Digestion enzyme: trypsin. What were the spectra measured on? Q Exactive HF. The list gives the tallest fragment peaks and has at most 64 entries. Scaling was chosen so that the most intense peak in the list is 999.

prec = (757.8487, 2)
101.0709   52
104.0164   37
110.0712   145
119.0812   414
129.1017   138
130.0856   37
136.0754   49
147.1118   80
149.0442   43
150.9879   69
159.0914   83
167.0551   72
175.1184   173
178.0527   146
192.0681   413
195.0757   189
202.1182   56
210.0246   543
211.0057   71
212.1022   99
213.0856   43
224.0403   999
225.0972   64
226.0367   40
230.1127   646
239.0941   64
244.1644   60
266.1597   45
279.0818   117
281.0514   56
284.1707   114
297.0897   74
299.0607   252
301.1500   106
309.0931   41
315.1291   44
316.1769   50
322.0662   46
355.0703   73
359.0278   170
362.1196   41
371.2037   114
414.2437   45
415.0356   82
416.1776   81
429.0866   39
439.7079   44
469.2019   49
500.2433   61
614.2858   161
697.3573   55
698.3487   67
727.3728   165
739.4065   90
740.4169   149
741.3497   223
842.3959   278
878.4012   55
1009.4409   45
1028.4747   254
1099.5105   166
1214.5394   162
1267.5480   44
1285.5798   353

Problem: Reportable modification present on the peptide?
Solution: None to report.

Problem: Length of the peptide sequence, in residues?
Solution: Length: 13 residues.

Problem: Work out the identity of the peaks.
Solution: 101.0709 is immonium Q, 110.0712 is immonium H, 129.1017 is y(1)-H2O, 130.0856 is y(1)-NH3, 147.1118 is y(1), 159.0914 is immonium W, 202.1182 is a(2), 212.1022 is b(2)-H2O, 213.0856 is b(2)-NH3, 230.1127 is b(2), 266.1597 is y(2)-H2O, 284.1707 is y(2), 301.1500 is b(3), 315.1291 is int(QAD), 371.2037 is y(3), 416.1776 is b(4), 469.2019 is b(5)-H2O, 500.2433 is y(4), 614.2858 is y(5), 727.3728 is y(6), 842.3959 is y(7), 1028.4747 is y(8), 1099.5105 is y(9), 1214.5394 is y(10), 1285.5798 is y(11)

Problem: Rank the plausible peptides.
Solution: TQADAWDINESHK
Confidence in the match: near certain

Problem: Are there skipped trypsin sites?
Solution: No missed sites.